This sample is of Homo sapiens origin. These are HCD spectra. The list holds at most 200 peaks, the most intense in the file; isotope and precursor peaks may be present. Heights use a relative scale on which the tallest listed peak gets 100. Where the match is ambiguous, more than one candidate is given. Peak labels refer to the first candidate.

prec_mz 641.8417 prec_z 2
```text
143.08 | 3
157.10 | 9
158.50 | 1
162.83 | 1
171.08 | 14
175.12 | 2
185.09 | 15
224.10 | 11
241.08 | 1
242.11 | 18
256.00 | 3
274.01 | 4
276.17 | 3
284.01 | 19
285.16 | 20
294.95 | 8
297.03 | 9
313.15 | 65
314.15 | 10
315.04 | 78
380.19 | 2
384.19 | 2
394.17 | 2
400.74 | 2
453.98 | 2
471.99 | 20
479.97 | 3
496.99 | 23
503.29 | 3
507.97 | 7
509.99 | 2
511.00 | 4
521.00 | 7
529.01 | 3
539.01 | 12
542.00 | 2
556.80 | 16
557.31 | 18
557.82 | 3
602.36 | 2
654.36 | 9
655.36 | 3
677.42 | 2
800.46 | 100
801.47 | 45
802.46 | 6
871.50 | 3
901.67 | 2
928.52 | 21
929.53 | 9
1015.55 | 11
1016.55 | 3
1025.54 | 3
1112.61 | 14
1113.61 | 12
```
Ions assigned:
| m/z | ion |
|---|---|
| 175.12 | y1 +R |
| 276.17 | y2 +T |
| 503.29 | y4 +QV |
| 602.36 | y5 +V |
| 800.46 | y7 +PT |
| 400.74 | y7(2+) |
| 871.50 | y8 +A |
| 928.52 | y9 +G |
| 1015.55 | y10 +S |
| 1112.61 | y11 +P |
| 556.80 | y11(2+) |
| 171.08 | b1 +(+42.01)-Q |
| 394.17 | b4-18 |
| 143.08 | a1 |
| 224.10 | internal PSG-18 |
| 242.11 | internal PSG |
| 313.15 | internal PSGA |
| 314.15 | internal PSGA M+1 |
| 557.31 | y11(2+) M+1 |
| 801.47 | y7 M+1 |
| 802.46 | y7 M+2 |
| 929.53 | y9 M+1 |
| 1016.55 | y10 M+1 |
| 1113.61 | y11 M+1 |
Proposed peptide: (+42.01)-QPSGAPTVQVTR [0.99]
PTMs: acetylation on the N-terminus
Chemical formula: C54H91N17O19
Theoretical neutral mass: 1281.6677 Da
Mass error: +0.9 ppm
Bonds covered: 9 of 11
Protein match: Neurogenin-3 (NEUROG3, Q9Y4Z2)
Protein's organism: Homo sapiens
Neutral mass: 1281.669 Da